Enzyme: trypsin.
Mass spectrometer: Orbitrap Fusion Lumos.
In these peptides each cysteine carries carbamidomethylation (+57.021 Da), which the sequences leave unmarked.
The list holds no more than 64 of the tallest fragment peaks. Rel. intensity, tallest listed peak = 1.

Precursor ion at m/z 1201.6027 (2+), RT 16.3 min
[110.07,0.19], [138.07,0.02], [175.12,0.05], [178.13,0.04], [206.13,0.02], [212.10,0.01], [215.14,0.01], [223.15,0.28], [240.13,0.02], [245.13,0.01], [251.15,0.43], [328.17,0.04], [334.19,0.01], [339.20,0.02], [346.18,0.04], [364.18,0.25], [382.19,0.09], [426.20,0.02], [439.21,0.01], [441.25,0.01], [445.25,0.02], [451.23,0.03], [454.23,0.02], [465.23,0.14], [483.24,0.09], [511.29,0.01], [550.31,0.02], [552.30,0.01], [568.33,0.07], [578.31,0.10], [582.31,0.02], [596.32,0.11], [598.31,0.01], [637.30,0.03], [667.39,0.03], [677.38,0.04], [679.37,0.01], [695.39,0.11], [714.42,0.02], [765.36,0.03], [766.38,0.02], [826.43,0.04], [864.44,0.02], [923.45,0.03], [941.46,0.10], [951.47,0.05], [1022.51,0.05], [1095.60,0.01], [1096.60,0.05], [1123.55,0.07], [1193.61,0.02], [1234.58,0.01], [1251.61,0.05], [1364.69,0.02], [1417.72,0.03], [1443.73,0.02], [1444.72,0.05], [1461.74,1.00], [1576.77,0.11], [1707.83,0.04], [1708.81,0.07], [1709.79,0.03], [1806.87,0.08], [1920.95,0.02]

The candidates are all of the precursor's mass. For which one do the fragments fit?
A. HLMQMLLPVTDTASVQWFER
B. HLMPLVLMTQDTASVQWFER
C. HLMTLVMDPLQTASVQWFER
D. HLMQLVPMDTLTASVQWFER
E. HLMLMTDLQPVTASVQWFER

C. Count of matched b and y ions: 10 for A, 10 for B, 21 for C, 10 for D and 10 for E.

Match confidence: very strong, 99%
Assignments: 175.12 is y1 +R | 451.23 is y3 +FE | 637.30 is y4 +W | 765.36 is y5 +Q | 864.44 is y6 +V | 951.47 is y7 +S | 1022.51 is y8 +A | 1123.55 is y9 +T | 1251.61 is y10 +Q | 1364.69 is y11 +L | 1461.74 is y12 +P | 1576.77 is y13 +D | 1707.83 is y14 +M | 1806.87 is y15 +V | 251.15 is b2 +HL | 382.19 is b3 +M | 483.24 is b4 +T | 596.32 is b5 +L | 695.39 is b6 +V | 826.43 is b7 +M | 941.46 is b8 +D | 1234.58 is y10-17 | 1443.73 is y12-18 | 1444.72 is y12-17 | 364.18 is b3-18 | 465.23 is b4-18 | 578.31 is b5-18 | 677.38 is b6-18 | 923.45 is b8-18 | 223.15 is a2 | 568.33 is a5 | 667.39 is a6 | 215.14 is internal TL | 245.13 is internal LM | 328.17 is internal LMT-18 | 339.20 is internal PLQ | 346.18 is internal LMT | 511.29 is internal PLQTA | 110.07 is imm. H